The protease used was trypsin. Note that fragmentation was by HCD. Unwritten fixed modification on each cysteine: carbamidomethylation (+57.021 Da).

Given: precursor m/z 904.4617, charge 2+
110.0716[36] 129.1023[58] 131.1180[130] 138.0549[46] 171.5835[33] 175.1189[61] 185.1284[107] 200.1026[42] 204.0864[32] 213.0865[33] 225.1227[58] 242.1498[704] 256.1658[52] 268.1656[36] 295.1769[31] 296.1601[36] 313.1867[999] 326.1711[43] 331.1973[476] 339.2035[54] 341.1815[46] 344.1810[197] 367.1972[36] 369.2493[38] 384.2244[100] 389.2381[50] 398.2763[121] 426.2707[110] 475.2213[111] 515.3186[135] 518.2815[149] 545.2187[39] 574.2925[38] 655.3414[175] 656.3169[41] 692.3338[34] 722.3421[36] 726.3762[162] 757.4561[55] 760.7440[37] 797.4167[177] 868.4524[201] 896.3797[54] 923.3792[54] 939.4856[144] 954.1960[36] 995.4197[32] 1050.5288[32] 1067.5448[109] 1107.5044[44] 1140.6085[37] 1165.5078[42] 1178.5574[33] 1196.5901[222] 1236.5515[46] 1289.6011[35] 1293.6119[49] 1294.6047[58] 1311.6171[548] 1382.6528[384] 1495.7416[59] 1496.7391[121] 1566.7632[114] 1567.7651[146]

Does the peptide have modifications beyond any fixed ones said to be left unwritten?
Yes, modified as follows: deamidation on N6.

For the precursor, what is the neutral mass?
The calculation (m/z − 1.00728) × 2 returns 1806.909 Da.

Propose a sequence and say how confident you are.
LQALAN(+0.98)EQAAAAHELEK
Conf.: 0.99
Other contenders: none

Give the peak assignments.
- 110.07: immonium H
- 129.10: y1-H2O
- 185.13: internal AL
- 200.10: internal QA
- 225.12: b2-NH3
- 242.15: b2
- 256.17: internal ALA
- 295.18: b3-H2O
- 296.16: b3-NH3
- 313.19: b3
- 384.22: internal QALA
- 389.24: y3
- 398.28: a4
- 426.27: b4
- 518.28: y4
- 655.34: y5
- 656.32: y12²⁺
- 726.38: y6
- 797.42: y7
- 868.45: y8
- 939.49: y9
- 1050.53: y10-NH3
- 1067.54: y10
- 1196.59: y11
- 1293.61: y12-H2O
- 1294.60: y12-H2O isotope
- 1311.62: y12
- 1382.65: y13
- 1495.74: y14
- 1566.76: y15
- 1567.77: y15 isotope

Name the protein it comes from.
Kinectin (KTN1, Q86UP2, Homo sapiens), residues 654 to 670.

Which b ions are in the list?
b2, b3 and b4.

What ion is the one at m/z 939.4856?
Assignment for m/z 939.4856: y9, i.e. the last 9 residues (AAAAHELEK), charge 1+.